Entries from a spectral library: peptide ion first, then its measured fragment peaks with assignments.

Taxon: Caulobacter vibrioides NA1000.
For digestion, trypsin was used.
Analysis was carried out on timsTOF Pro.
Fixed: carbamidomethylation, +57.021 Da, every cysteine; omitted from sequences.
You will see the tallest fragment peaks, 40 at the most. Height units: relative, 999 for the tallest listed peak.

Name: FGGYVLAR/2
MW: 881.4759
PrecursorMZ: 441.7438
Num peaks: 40
233.0944 23
245.0918 21
246.1523 46 y2
250.1179 24
252.1204 27
258.1480 24
278.1113 21 internal GGY
298.1777 21
309.1103 18
321.1642 22
348.1793 19
349.1906 19
359.2375 66 y3
377.1827 41 internal GGYV
391.1985 30
391.2122 19
397.1859 43
398.1808 19
416.2606 23
417.1981 28
426.1765 19
457.2507 34
458.3076 171 y4
461.2518 19
472.3267 20
490.2720 28
503.3011 34
534.3078 36
567.3479 20
572.2924 31
581.3137 26
621.3713 100 y5
630.3735 21
670.4238 20
678.3968 310 y6
717.4875 89
735.4147 999 y7
737.4101 49
745.3959 37
745.4175 19
Chance of being right: 99%